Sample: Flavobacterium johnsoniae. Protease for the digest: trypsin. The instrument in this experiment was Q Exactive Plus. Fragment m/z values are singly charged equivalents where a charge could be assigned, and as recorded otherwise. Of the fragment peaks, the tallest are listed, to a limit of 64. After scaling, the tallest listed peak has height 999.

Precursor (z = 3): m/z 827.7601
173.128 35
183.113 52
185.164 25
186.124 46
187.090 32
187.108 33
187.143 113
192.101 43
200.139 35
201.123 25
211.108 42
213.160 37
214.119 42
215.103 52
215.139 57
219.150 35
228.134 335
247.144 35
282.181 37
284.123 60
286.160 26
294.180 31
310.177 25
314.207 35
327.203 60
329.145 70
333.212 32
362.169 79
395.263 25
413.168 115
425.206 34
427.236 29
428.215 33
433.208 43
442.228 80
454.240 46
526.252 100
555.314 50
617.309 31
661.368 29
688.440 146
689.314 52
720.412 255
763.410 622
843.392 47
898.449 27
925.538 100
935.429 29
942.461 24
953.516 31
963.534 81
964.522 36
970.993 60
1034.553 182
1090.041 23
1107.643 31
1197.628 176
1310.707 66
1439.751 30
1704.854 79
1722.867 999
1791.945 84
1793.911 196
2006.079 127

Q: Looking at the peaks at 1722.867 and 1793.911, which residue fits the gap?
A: Gap 71.044: alanine (A), residue mass 71.037.

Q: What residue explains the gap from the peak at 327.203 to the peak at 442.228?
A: The step is 115.025; aspartate (D) has residue mass 115.027 and matches it.

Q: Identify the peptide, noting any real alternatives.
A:
1. INVDVFAPGEEIYATVPNNKYK - confident

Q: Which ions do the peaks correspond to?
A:
y15+ 1722.867
y6+ 763.410
b2+ 228.134
y16+ 1793.911
y9+ 1034.553
y10+ 1197.628
internal-PGEE 413.168
internal-PGEEI 526.252
y8+ 963.534
b4+ 442.228
y15-H2O+ 1704.854
internal-DVF 362.169
internal-NVD 329.145
y11+ 1310.707
y17++ 970.993
b3+ 327.203
internal-PGE 284.123
internal-PGEEIY 689.314
internal-TV-H2O 183.113
internal-VD 215.103
internal-PNNK 454.240
internal-NV-CO 186.124
internal-DVFA 433.208
internal-NV 214.119
b2-NH3+ 211.108
internal-TV-CO 173.128
internal-VF-CO 219.150
a2+ 200.139
internal-VF 247.144
b4-NH3+ 425.206
internal-NVDV 428.215
internal-VD-CO 187.108
internal-PNNKY 617.309
y12+ 1439.751
internal-TV 201.123
y2+ 310.177

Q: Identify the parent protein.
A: Subtilase family protein (SAMN05444388_101751, A0A1M5H8U8), residues 435 to 456 (not unique: other genes encoding it, 1).

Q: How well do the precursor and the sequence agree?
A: That is an error of -0.1 ppm, since the calculated m/z is 827.7602.

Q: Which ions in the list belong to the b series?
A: b2, b3 and b4.

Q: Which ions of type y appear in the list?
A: y2, y6, y8, y9, y10, y11, y12, y15, y16 and y17.